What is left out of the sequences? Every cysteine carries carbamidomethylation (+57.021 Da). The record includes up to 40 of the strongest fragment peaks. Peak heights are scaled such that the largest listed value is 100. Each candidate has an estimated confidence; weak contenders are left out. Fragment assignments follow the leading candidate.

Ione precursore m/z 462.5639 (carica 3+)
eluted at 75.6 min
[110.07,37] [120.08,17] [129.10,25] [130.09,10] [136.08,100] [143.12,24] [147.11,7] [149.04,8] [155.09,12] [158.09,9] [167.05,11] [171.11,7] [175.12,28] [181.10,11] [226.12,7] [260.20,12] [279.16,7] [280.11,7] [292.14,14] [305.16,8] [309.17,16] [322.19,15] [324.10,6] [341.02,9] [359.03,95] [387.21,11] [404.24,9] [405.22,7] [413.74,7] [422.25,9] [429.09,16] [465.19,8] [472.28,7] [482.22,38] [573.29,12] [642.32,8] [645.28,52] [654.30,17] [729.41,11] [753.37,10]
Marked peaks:
  110.07 imm. H
  120.08 imm. F
  136.08 imm. Y
  158.09 y1-NH3
  175.12 y1
  292.14 b2-NH3
  305.16 y2-NH3
  309.17 b2
  322.19 y2
  324.10 int YC
  404.24 b3-H2O
  405.22 b3-NH3
  422.25 b3
  465.19 y3-NH3
  482.22 y3
  645.28 y4
Match: HK[Carbamyl]LYGVYCFR, high, 85%
Molecular formula: C64H92N18O15S
Share of listed intensity explained: 52%
From protein: Hyaluronan and proteoglycan link protein 1 (HAPLN1, P10915)
Position in protein: 342-351
Species: Homo sapiens
Measured neutral mass: 1384.670 Da
Order not fixed by the main ion series: H1-K2, Y4-V6

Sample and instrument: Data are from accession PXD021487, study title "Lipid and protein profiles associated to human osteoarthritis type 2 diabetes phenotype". Species sampled: Homo sapiens. Sample conditions: material: cartilage tissue; clinical group: osteoarthritis; extract: tryptic peptide digest. Protease: trypsin. Instrument: Q Exactive; fragmentation: HCD.